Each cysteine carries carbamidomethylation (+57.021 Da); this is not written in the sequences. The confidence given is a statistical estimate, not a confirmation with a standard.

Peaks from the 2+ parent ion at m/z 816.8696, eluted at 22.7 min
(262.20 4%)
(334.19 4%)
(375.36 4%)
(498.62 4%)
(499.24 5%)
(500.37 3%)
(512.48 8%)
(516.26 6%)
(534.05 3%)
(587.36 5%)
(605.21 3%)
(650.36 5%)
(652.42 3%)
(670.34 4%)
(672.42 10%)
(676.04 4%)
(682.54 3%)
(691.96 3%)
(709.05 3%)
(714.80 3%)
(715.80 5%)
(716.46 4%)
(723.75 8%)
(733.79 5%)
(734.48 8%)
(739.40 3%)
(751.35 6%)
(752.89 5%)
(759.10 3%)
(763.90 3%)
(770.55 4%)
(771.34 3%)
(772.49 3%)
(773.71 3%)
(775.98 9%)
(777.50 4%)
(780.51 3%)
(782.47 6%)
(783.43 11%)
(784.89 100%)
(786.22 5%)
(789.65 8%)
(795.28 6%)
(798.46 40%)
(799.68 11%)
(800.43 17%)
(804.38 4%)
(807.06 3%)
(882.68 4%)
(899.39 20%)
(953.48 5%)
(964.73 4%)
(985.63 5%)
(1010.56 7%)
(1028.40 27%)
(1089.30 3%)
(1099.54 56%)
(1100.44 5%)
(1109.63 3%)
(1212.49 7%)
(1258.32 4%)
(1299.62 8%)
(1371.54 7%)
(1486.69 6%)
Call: GEM(ox)SLAEVQCHLDK [0.99]
Mass error: -2.3 ppm
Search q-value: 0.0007
Protein's organism: Mus musculus
Order taken from the database: G1-E2
Identified fragments: [(1099.54, "y_9"), (1028.40, "y_8"), (899.39, "y_7"), (800.43, "y_6"), (783.43, "y_6-NH3"), (672.42, "y_5"), (723.75, "y_12++"), (1299.62, "y_11"), (512.48, "y_4"), (734.48, "b_7"), (1212.49, "y_10"), (1371.54, "b_12"), (1010.56, "y_8-H2O"), (782.47, "y_6-H2O"), (1486.69, "b_13"), (516.26, "b_5-H2O"), (587.36, "b_6-H2O"), (650.36, "y_11++"), (1100.44, "y_9 iso1"), (716.46, "b_7-H2O"), (262.20, "y_2"), (375.36, "y_3"), (334.19, "b_3"), (605.21, "b_6"), (534.05, "b_5")]

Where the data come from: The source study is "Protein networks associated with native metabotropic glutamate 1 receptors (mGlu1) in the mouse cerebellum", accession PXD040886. Sample species: Mus musculus. Proteolysis: trypsin. Peptides were fragmented with CID and the spectra were recorded on LTQ Orbitrap. Fragments were measured at unit resolution, so match them within 0.5 m/z.